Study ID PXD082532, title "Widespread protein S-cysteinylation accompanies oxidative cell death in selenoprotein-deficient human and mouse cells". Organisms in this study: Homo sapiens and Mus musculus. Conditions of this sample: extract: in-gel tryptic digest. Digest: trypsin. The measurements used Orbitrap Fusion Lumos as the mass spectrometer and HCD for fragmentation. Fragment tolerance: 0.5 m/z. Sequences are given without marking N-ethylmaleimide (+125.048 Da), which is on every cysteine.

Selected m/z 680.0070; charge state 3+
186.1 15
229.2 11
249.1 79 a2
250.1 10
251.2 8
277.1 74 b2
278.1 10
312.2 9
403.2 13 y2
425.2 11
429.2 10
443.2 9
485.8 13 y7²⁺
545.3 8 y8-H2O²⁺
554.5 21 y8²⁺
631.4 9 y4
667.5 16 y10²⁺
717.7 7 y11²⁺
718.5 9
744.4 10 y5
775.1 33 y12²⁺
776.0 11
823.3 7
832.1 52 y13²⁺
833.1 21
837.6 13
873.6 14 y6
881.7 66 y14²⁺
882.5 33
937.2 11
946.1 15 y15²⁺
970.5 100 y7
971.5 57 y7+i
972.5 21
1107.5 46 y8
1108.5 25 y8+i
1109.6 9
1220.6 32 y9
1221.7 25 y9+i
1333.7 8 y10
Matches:
1) FEVNNTILHPEIVECR - 0.99
Modified residues: only the fixed ones | Elemental formula: C90H140N24O28S | Error: +0.1 ppm | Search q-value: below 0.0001 | Protein's organism: Homo sapiens | Observed mass: 2036.999 Da | Order taken from the database: V13-E14, C15-R16